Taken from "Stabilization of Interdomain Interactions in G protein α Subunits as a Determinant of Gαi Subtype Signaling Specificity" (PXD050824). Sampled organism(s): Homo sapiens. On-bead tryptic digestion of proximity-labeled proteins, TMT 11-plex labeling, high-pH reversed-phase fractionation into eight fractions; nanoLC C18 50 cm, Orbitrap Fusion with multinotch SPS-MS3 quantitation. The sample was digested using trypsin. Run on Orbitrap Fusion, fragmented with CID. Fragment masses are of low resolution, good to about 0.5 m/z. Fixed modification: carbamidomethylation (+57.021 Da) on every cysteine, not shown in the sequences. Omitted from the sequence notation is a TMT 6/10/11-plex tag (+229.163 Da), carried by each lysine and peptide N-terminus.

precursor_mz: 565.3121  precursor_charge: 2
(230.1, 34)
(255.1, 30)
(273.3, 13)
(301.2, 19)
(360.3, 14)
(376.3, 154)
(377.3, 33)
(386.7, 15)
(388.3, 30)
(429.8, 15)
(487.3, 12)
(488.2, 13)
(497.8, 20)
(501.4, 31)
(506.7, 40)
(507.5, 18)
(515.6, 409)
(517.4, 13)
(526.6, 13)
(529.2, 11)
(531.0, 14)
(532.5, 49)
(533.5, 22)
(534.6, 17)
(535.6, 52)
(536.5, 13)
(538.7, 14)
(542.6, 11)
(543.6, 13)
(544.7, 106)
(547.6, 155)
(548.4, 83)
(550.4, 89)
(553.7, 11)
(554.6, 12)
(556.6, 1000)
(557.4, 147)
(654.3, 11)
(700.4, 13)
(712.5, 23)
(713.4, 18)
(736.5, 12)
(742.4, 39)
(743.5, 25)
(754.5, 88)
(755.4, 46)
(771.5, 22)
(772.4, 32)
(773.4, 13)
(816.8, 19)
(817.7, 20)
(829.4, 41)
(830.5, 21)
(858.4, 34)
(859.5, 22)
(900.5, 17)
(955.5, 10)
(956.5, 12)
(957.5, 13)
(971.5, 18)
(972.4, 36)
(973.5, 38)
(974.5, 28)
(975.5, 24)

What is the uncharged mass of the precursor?
1128.610 Da, i.e. (m/z − 1.00728) × 2.

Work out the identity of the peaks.
y5 at 501.4 | y8 +PGS at 742.4 | y9 +S at 829.4 | b2 +AS at 388.3 | b7 at 771.5 | b8 +S at 858.4 | y2-NH3 at 255.1 | b7-NH3 at 754.5 | precursor-H2O++ at 556.6 | b7-NH3 iso1 at 755.4 | b8 iso1 at 859.5

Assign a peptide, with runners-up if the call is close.
ASPGSAASPR
Probability correct: 99%